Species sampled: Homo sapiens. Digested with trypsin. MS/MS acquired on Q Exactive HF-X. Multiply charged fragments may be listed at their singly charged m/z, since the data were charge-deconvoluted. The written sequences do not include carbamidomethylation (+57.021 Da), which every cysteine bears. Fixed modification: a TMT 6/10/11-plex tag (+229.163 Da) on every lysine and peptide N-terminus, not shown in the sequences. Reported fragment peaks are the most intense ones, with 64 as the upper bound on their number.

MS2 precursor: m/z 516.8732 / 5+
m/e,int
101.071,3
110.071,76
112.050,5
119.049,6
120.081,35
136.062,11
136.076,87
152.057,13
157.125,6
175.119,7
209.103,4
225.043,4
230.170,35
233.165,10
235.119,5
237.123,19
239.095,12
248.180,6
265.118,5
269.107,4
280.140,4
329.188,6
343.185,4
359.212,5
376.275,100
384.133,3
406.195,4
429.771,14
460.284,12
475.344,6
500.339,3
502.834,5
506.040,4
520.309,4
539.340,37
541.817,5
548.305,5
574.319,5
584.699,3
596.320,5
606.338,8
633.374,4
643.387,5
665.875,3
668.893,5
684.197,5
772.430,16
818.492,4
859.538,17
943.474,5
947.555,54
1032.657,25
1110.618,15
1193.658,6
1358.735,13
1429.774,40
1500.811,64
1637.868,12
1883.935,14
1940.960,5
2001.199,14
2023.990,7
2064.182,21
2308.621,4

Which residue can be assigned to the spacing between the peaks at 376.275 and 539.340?
Peak-to-peak difference 163.065; matches tyrosine (Y), residue mass 163.063.

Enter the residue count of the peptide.
The peptide is 17 residues long.

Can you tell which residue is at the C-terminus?
K, that is, lysine.

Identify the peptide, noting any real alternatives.
ESSGKYTFAAHMDGTYK, confident, 99%

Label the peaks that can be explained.
| m/z | ion |
|---|---|
| 110.071 | imm H |
| 120.081 | imm F |
| 136.076 | imm Y |
| 209.103 | internal AH |
| 230.170 | tag ion |
| 237.123 | internal YT-CO |
| 265.118 | internal YT |
| 269.107 | internal HM |
| 280.140 | internal AAH |
| 359.212 | b1 |
| 376.275 | y1 |
| 384.133 | internal HMD |
| 539.340 | y2 |
| 606.338 | b7 2+ |
| 943.474 | y6 |
| 947.555 | b5 |
| 1110.618 | b6 |
| 1193.658 | b7-H2O |
| 1358.735 | b8 |
| 1429.774 | b9 |
| 1500.811 | b10 |
| 1637.868 | b11 |
| 1883.935 | b13 |
| 1940.960 | b14 |
| 2023.990 | b15-H2O |

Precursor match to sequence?
Calculated m/z 516.8732 implies an error of -0.1 ppm.

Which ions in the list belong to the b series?
b1, b5, b6, b7, b8, b9, b10, b11, b13 and b14.